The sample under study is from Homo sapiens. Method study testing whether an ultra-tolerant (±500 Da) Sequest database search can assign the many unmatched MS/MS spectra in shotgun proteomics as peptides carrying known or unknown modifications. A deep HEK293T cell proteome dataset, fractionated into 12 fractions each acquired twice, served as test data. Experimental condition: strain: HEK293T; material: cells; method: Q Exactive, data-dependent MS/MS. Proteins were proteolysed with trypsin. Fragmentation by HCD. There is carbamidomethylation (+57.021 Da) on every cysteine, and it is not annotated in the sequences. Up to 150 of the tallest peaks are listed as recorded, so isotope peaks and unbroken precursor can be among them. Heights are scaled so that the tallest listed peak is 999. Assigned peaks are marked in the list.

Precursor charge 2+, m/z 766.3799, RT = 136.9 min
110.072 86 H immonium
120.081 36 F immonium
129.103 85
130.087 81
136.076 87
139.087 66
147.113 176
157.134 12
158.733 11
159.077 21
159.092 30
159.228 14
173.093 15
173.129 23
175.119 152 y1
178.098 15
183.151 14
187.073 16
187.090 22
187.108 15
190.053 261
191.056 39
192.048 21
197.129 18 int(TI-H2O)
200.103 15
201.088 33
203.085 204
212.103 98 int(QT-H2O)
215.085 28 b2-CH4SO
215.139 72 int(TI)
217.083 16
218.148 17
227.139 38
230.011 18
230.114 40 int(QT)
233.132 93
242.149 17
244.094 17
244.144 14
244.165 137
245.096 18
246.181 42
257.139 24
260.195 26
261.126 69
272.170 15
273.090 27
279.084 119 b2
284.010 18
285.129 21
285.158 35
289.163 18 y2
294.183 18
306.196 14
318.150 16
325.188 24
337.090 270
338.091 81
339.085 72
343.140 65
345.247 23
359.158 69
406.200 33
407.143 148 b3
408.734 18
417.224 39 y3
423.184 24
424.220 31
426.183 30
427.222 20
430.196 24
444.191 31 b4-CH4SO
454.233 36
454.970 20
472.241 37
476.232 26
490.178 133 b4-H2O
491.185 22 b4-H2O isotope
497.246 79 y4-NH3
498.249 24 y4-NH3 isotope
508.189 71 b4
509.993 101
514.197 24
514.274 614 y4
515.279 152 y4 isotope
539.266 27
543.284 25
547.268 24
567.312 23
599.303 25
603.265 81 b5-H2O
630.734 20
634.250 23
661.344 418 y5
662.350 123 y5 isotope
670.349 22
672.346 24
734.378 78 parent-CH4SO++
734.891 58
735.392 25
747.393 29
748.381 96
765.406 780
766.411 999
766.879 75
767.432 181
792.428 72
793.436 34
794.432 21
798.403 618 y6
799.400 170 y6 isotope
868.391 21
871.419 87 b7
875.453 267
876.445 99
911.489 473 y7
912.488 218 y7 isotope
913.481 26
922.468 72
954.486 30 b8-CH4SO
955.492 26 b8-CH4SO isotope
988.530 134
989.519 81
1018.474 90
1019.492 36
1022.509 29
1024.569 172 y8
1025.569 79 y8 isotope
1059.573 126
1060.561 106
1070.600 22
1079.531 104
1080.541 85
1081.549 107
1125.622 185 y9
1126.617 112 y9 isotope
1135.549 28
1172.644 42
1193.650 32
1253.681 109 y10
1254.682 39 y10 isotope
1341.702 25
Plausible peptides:
#1 M(ox)MQTILHFPQNR	toss-up, 60%
#2 MM(ox)QTILHFPQNR	toss-up, 40%
From protein: Nucleolar pre-ribosomal-associated protein 1 (URB1, O60287); Taxon: Homo sapiens